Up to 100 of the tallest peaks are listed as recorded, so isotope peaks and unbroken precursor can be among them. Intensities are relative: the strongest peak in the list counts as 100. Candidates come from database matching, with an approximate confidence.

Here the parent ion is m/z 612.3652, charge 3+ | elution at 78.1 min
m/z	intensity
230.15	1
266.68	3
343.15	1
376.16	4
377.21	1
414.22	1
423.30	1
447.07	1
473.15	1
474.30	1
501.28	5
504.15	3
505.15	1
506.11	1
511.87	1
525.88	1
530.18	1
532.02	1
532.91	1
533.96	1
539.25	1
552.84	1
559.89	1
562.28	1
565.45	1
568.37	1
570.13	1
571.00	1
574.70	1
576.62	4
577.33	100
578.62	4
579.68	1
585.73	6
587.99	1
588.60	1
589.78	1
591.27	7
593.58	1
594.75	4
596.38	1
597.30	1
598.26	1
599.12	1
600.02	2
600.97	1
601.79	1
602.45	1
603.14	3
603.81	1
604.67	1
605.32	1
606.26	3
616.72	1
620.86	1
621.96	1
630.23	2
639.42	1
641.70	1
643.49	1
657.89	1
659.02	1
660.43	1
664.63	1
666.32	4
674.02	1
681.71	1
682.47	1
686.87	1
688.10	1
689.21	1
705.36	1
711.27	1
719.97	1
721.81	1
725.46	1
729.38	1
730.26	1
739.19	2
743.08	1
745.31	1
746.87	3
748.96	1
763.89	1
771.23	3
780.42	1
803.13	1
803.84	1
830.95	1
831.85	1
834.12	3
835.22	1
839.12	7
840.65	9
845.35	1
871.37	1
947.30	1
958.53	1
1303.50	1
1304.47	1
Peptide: (tmt)-LAYQELQIDRK(tmt)
Chance of being right: 98%
Other contenders: none close
Modifications: a TMT 6/10/11-plex tag on the N-terminus and a TMT 6/10/11-plex tag on K11 | Monoisotopic mass: 1834.0718 Da | Precursor mass error: +1.1 ppm | Backbone bonds with an ion: 6 of 10 | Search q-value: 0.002 | Protein match: ADP-ribosylation factor GTPase-activating protein 2 (Arfgap2, Q99K28) | Order not fixed by the main ion series: A2-Y3, Q4-E5, L6-I8
Fragment assignments:
266.68 → y2++
376.16 → y1
377.21 → y1 isotope
501.28 → y6++
577.33 → b3
585.73 → b8-H2O++
594.75 → b8++
606.26 → precursor-H2O+++
746.87 → y10++

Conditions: Derived from Mus musculus. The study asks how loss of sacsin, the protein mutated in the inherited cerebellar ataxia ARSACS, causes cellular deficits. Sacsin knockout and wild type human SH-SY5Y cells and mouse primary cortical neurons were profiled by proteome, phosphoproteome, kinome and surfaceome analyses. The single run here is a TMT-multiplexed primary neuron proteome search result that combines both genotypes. Protein cleavage by trypsin. Peptides were fragmented with CID. Fragment tolerance: 0.5 m/z.